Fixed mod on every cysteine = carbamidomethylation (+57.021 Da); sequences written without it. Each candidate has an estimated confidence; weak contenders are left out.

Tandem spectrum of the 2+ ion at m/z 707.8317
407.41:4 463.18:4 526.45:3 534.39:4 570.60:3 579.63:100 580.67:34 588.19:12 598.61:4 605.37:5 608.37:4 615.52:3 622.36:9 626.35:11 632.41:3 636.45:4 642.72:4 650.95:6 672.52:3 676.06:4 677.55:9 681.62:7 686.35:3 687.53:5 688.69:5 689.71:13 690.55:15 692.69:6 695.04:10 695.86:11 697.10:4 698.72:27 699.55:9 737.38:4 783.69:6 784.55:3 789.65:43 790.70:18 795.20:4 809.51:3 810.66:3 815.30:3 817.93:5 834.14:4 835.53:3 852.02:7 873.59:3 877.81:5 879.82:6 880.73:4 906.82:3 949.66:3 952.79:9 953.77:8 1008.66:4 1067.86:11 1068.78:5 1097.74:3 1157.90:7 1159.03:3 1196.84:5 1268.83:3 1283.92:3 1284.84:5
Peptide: MSEDYPDAVFLK - 99%
Theoretical neutral mass: 1413.6486 Da | Protein match: Thioredoxin domain-containing protein (SELMODRAFT_77812, D8QRC3) | Species: Selaginella moellendorffii | Neutral mass: 1413.649 Da | Stretches of unproven order: D7-V9, F10-L11
Fragment matches: 789.65 y7, 698.72 parent-H2O^2, 790.70 y7 isotope, 626.35 b5, 1067.86 y9, 952.79 y8, 692.69 y6, 1068.78 y9 isotope, 1196.84 y10, 407.41 y3, 608.37 b5-H2O, 1008.66 b9, 1283.92 y11, 1268.83 b11

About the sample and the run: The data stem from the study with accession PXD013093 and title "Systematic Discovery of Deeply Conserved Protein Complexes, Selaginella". The sample was sourced from Selaginella moellendorffii. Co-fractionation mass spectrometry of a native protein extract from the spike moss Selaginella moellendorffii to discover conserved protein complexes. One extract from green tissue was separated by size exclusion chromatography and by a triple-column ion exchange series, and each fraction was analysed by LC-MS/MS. Sample conditions: run type: fraction series; material: green tissue; extract: native protein extract, size exclusion chromatography; fraction: SEC fraction 30. Protein cleavage by trypsin. What were the spectra measured on? Orbitrap Fusion Lumos. MS2 resolution: low (0.5 m/z tolerance).